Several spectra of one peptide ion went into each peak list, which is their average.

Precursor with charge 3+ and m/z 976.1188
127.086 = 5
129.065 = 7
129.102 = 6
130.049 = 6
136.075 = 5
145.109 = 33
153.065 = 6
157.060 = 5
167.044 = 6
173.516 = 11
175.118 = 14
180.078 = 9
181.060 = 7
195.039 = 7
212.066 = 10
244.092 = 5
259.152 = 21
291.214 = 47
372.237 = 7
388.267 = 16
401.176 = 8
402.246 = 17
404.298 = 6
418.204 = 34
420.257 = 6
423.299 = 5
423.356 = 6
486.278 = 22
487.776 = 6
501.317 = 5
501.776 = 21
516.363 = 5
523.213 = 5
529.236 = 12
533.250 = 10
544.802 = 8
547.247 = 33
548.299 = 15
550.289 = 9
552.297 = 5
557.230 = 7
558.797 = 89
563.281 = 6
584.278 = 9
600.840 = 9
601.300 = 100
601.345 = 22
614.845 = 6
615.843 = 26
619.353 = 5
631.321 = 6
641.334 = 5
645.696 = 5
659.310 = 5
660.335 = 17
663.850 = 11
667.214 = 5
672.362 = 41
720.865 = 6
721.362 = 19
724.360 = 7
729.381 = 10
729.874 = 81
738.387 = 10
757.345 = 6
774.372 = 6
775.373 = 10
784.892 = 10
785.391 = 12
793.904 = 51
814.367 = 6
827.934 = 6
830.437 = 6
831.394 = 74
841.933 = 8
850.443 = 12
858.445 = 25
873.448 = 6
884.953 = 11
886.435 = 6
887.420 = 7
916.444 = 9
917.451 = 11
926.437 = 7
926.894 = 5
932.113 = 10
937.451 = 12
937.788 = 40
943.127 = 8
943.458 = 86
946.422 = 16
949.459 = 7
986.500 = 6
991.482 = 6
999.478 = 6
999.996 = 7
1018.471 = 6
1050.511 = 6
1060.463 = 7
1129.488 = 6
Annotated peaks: y1 (175.118), y3 (418.204), y4 (547.247), y5 (660.335), y6 (774.372), y7 (831.394), y8 (946.422), y9 (1060.463), b1 (259.152), b2 (372.237), b3 (486.278), b4 (601.300), b6^2+ (501.776), b7^2+ (558.797), b9^2+ (672.362), b10^2+ (729.874), b11^2+ (793.904), b12^2+ (850.443), y3-NH3 (401.176), y4-H2O (529.236), y6-NH3 (757.345), y7-NH3 (814.367), y10-H3PO4 (1129.488), b4-NH3 (584.278), b7-NH3^2+ (550.289), b9-NH3^2+ (663.850), b10-H2O^2+ (720.865), b10-NH3^2+ (721.362), b11-H2O^2+ (784.892), b11-NH3^2+ (785.391), b12-NH3^2+ (841.933), b13-H3PO4^2+ (884.953), prec-H3PO4^3+ (943.458), int(DQ) (244.092), int(EK[iTRAQ4plex]) (402.246), int(NDEK[iTRAQ4plex]) (631.321), tag ion (145.109)
Possible sequences: {"[iTRAQ4plex]-NINDEK[iTRAQ4plex]NINDQIS[Phospho]NDGNIENER": 0.99}
Chemical formula: C109[13C]6H189N36[15N]2O49P
Matched intensity: 62%
Bond coverage: 18 of 21
Stretches of unproven order: E5-K6, I8-N9, N20-E21

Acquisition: Derived from Plasmodium falciparum. Tandem mass spectra were obtained by HCD.